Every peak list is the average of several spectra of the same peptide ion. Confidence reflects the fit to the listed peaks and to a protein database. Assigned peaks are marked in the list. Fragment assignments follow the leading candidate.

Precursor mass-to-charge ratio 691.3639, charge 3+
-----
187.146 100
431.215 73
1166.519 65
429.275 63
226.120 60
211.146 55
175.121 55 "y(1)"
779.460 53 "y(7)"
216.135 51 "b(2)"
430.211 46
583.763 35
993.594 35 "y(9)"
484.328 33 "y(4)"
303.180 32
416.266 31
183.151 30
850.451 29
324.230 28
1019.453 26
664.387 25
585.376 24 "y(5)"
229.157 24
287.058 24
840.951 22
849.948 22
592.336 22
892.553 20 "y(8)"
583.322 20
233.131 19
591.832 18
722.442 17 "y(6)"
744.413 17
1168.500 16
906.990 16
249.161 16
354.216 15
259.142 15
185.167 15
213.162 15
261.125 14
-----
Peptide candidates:
* SKIF[Nitro]EDNSLTIGHTPLVR (prob. 0.90)
Bonds covered: 8 of 17 | Protein: Cysteine synthase A (cysK, P0ABK5) | Taxon: Escherichia coli

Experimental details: Sample origin: Escherichia coli. Precursors were fragmented using HCD.